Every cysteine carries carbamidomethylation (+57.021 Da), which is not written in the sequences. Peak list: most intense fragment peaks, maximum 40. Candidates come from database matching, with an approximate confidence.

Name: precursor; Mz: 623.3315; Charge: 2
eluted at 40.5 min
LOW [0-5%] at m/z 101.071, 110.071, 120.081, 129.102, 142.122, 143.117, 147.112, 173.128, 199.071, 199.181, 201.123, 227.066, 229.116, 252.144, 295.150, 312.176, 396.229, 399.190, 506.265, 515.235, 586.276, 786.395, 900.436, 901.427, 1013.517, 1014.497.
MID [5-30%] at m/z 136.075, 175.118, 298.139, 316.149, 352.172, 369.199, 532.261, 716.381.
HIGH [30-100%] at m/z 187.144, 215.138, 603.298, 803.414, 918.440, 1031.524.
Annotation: y1 +R at 175.118, y2 +H at 312.176, y3 +G at 369.199, y4 +Y at 532.261, y5 +A at 603.298, y6 +I at 716.381, y7 +S at 803.414, y8 +D at 918.440, y9 +L at 1031.524, b2 +TL at 215.138, y2-NH3 at 295.150, y3-NH3 at 352.172, y4-NH3 at 515.235, y5-NH3 at 586.276, y8-H2O at 900.436, y9-H2O at 1013.517, y9-NH3 at 1014.497, a2 at 187.144, int. SI-CO at 173.128, int. SI at 201.123, int. LD at 229.116, int. LDS-H2O at 298.139, int. LDS at 316.149, Imm-H at 110.071, Imm-Y at 136.075
Proposed peptide: TLLDSIAYGHR
Chance of being right: 99%
Competing matches: none found
PTMs: none; Explained intensity: 90%; Bond coverage: 9 of 10; Precursor neutral mass: 1244.648 Da; Residues whose order the peaks leave open: T1-L2

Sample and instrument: Experimental condition: run type: standard. Frag. method: HCD. Sample: chemically synthesised peptides.